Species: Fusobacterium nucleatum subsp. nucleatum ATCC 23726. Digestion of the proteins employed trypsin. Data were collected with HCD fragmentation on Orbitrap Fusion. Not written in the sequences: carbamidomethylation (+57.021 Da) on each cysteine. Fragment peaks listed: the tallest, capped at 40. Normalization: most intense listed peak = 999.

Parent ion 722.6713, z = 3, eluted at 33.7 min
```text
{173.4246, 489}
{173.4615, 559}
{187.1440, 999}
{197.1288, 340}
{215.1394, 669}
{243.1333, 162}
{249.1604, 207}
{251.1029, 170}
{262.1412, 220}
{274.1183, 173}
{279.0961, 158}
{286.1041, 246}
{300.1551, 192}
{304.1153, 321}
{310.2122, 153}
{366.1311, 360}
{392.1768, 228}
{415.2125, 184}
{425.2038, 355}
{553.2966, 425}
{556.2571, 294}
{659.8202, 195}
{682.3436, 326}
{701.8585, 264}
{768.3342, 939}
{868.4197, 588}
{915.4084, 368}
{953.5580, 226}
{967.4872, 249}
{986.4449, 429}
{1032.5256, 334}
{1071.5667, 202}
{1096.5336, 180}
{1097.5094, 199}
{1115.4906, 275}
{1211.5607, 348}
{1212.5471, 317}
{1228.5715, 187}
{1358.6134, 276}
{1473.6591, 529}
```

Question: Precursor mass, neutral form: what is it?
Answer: 2164.992 Da, from (m/z − 1.00728) × 3.

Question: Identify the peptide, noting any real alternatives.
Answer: ITSDYLDFDEVWEKYDK, probability 99%

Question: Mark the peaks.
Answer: 187.14 a2 | 215.14 b2 | 868.42 y6 | 1473.66 y11 | 553.30 y4 | 366.13 internal SDY | 425.20 y3 | 1211.56 y9 | 197.13 b2-H2O | 682.34 y5 | 304.12 internal TSD | 1358.61 y10 | 967.49 y7 | 286.10 internal TSD-H2O | 262.14 y2 | 1096.53 y8 | 251.10 internal DY-CO | 279.10 internal DY

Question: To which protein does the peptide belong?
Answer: Formate acetyltransferase (pflB, D5RDZ7), residues 454 to 470.

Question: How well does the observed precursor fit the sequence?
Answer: Referenced to the computed m/z of 722.6686, the error is +3.7 ppm.

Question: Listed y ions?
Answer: y2, y3, y4, y5, y6, y7, y8, y9, y10 and y11.